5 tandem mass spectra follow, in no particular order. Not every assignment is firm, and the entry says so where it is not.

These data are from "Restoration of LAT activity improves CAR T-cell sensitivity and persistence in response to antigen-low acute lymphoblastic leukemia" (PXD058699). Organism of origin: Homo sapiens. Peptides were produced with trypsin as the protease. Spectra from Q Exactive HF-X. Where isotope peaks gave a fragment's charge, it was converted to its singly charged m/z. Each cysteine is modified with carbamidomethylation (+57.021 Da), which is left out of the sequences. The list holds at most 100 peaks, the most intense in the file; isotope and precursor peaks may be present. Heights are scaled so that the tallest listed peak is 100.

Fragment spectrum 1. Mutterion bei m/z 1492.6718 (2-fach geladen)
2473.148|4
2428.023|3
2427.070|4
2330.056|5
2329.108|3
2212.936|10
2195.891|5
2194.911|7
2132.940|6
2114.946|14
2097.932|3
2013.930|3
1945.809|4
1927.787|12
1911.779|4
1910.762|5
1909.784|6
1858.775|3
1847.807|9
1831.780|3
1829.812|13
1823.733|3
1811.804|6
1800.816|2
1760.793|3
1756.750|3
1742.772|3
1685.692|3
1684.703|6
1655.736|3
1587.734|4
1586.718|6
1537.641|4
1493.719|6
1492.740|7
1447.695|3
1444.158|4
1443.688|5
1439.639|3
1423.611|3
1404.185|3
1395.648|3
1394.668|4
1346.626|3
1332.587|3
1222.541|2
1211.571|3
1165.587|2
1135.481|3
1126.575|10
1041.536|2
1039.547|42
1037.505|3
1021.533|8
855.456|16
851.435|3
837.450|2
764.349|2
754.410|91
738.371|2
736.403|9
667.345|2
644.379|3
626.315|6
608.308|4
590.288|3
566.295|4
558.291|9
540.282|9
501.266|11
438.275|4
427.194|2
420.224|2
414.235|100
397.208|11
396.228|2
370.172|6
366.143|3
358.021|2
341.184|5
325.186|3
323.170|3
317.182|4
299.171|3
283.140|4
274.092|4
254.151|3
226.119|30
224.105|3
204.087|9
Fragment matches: 317.182 -> y3 +QGL, 414.235 -> y4 +P, 501.266 -> y5 +S, 558.291 -> y6 +G, 754.410 -> y8 +PV, 855.456 -> y9 +T, 1039.547 -> y11 +PS, 1126.575 -> y12 +S, 1447.695 -> y15 +FSS, 1135.481 -> b10, 1423.611 -> b13 +SSN, 1537.641 -> b14 +N, 1684.703 -> b15 +F, 1858.775 -> b17 +SS, 1945.809 -> b18 +S, 2427.070 -> b23, 299.171 -> y3-H2O, 396.228 -> y4-H2O, 397.208 -> y4-NH3, 540.282 -> y6-H2O, 736.403 -> y8-H2O, 837.450 -> y9-H2O, 1021.533 -> y11-H2O, 325.186 -> b4-H2O, 438.275 -> b5-H2O, 1037.505 -> b10-H3PO4, 1211.571 -> b12-H3PO4, 1439.639 -> b14-H3PO4, 1586.718 -> b15-H3PO4, 1760.793 -> b17-H3PO4, 1847.807 -> b18-H3PO4, 1927.787 -> b18-H2O, 2132.940 -> b21-H3PO4, 2212.936 -> b21-H2O, 2329.108 -> b23-H3PO4, 2473.148 -> b25-H3PO4, 1443.688 -> prec-H3PO4++, 226.119 -> internal PQ, 254.151 -> internal PVG, 283.140 -> internal PQG, 341.184 -> internal PVGS, 370.172 -> internal GSPQ, 566.295 -> internal PVGSPQ, 1587.734 -> b15-H3PO4 13C
Hits:
1) ALASIYS[Phospho]PDHSSNNFSSSPSTPVGSPQGL (high)
Mods: phosphorylation on S7
Mass error: +1.8 ppm
Taxon: Homo sapiens
Measured neutral mass: 2983.329 Da

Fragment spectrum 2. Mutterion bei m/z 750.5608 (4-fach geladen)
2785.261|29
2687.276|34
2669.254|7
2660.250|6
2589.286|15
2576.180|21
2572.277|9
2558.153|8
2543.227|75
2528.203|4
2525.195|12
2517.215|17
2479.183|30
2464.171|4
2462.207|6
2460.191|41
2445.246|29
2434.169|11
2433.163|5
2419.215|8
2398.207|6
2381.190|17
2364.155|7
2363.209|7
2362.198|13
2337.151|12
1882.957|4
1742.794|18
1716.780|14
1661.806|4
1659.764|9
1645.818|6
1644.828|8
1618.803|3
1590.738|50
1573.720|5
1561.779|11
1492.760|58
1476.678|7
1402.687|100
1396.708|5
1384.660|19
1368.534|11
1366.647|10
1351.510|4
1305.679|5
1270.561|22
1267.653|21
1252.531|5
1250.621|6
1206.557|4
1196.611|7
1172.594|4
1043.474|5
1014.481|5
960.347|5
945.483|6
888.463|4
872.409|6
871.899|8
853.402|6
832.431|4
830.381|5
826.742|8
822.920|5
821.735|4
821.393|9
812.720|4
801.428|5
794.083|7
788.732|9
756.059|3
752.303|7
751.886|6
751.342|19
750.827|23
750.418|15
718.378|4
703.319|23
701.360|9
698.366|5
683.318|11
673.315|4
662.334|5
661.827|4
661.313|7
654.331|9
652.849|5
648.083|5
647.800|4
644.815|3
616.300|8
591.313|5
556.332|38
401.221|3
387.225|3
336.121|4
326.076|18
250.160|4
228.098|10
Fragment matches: 556.332 -> y4, 647.800 -> y10++, 683.318 -> y11++ +A, 1590.738 -> y13 +PQ, 326.076 -> b3 +S[Phospho]GT, 1196.611 -> y10-H3PO4, 1267.653 -> y11-H3PO4, 698.366 -> y12-H3PO4++, 1492.760 -> y13-H3PO4, 1573.720 -> y13-NH3, 1659.764 -> y14-H3PO4, 830.381 -> y14-H3PO4++, 2576.180 -> y22-H3PO4, 228.098 -> b3-H3PO4, 1043.474 -> b10-H3PO4
Hits:
1) S[Phospho]GTPPRQGS[Phospho]ITS[Phospho]PQANEQSVT[Phospho]PQRR (low)
2) SGT[Phospho]PPRQGS[Phospho]ITS[Phospho]PQANEQSVT[Phospho]PQRR (very low)
Positional isomers that this scan does not fully resolve.
Measured neutral mass: 2998.214 Da

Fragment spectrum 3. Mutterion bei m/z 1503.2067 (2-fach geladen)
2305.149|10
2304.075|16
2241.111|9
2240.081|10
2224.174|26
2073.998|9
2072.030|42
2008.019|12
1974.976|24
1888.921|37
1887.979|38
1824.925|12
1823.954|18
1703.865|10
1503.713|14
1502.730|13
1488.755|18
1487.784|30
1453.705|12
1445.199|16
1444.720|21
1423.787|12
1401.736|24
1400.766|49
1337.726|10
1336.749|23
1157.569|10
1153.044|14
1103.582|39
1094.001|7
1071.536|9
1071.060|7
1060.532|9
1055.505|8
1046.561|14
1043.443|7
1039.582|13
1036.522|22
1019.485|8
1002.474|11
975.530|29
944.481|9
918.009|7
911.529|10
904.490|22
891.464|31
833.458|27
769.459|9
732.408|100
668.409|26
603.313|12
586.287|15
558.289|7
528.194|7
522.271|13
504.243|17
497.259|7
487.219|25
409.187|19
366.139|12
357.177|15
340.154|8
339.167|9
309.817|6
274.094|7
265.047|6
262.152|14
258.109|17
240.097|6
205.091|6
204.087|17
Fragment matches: 262.152 -> y2 +SR, 409.187 -> y3 +M[Oxidation], 522.271 -> y4 +I, 732.408 -> y6 +PI, 833.458 -> y7 +T, 904.490 -> y8 +A, 975.530 -> y9 +A, 1046.561 -> y10 +A, 1103.582 -> y11 +G, 1400.766 -> y14 +PSL, 1487.784 -> y15 +S, 1703.865 -> y17 +SE, 1887.979 -> y19 +PS, 944.481 -> y19++, 1974.976 -> y20 +S, 2072.030 -> y21 +P, 1036.522 -> y21++, 258.109 -> b2 +QE, 357.177 -> b3 +V, 504.243 -> b4 +F, 603.313 -> b5 +V, 668.409 -> y6-CH4SO, 769.459 -> y7-CH4SO, 911.529 -> y9-CH4SO, 1423.787 -> y15-CH4SO, 1823.954 -> y19-CH4SO, 240.097 -> b2-H2O, 339.167 -> b3-H2O, 340.154 -> b3-NH3, 487.219 -> b4-NH3, 586.287 -> b5-NH3, 1019.485 -> b9-H3PO4, 2073.998 -> b21-H3PO4, 1453.705 -> prec-H3PO4++
Hits:
1) QEVFVYS[Phospho]PSPSSESPSLGAAATPIIM[Oxidation]SR with an M+1 precursor (very high)
Mods: phosphorylation on S7 and oxidation on M26
Taxon: Homo sapiens
Measured neutral mass: 3004.399 Da (M+1 peak)

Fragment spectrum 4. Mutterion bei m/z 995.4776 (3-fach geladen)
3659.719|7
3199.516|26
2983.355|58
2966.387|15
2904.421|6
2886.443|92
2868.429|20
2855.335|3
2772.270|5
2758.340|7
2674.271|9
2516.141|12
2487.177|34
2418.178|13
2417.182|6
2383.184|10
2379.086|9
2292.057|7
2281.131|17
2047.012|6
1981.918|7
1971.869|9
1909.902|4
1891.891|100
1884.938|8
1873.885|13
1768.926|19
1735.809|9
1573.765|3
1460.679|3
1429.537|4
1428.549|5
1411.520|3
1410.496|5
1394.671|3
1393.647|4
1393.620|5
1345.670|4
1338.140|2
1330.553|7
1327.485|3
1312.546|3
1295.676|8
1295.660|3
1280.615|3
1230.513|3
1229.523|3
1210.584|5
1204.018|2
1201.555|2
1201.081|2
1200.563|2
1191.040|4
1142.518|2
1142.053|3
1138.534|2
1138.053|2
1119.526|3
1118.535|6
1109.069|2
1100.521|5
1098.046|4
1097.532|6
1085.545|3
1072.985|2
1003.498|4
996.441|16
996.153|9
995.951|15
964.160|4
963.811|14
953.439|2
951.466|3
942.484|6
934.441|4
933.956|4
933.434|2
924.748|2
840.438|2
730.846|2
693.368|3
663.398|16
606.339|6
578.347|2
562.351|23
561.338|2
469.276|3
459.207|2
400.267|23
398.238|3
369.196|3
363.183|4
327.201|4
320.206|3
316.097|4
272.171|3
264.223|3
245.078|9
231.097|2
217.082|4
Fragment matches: 400.267 -> y3 +PRK, 369.196 -> y5++ +RT[Phospho], 1393.647 -> y11, 933.956 -> y16++, 1981.918 -> y17 +N[Deamidated], 1072.985 -> y18++ +Y, 2292.057 -> y19 +F, 2379.086 -> y20 +S, 2516.141 -> y21 +H, 2772.270 -> y24 +NAA, 327.201 -> b3 +VIN, 398.238 -> b4 +A, 469.276 -> b5 +A, 606.339 -> b6 +H, 693.368 -> b7 +S, 840.438 -> b8 +F, 1003.498 -> b9 +Y, 1118.535 -> b10 +N[Deamidated], 320.206 -> y5-H3PO4++, 1085.545 -> y9-H3PO4, 1295.676 -> y11-H3PO4, 1768.926 -> y16-H3PO4, 942.484 -> y17-H3PO4++, 2047.012 -> y18-H3PO4, 1097.532 -> y19-H3PO4++, 2281.131 -> y20-H3PO4, 2418.178 -> y21-H3PO4, 1280.615 -> y23-H3PO4++, 2674.271 -> y24-H3PO4, 1100.521 -> b10-H2O, 1460.679 -> b14-H2O, 730.846 -> b14-H2O++, 1573.765 -> b15-H2O, 2487.177 -> b23-H3PO4
Hits:
1) VINAAHSFYN[Deamidated]GTTTLPISDEDRT[Phospho]PRK (high)
Mods: deamidation on N10 and phosphorylation on T23
Mass error: +1.1 ppm
Taxon: Homo sapiens
Measured neutral mass: 2983.411 Da

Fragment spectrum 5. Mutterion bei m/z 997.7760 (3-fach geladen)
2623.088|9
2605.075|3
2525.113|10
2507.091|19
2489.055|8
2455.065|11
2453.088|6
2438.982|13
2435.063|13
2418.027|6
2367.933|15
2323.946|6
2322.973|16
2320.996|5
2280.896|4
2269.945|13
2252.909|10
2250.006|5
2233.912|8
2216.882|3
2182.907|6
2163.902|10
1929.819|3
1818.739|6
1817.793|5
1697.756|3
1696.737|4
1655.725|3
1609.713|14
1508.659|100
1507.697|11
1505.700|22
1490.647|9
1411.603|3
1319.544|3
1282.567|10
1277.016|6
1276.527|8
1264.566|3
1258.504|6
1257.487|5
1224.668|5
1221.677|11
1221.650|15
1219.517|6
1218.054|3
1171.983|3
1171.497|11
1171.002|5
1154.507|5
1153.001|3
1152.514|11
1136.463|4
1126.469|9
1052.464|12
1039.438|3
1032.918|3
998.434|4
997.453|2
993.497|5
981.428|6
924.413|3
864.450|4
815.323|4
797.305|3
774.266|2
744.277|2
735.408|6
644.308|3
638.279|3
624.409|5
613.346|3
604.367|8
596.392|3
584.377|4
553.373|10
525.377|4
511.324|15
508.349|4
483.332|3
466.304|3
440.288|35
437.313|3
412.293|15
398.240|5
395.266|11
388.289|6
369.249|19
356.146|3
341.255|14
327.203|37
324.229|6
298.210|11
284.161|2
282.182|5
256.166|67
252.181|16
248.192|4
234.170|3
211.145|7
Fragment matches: none made
Hits: no peptide assigned
Measured neutral mass: 2990.306 Da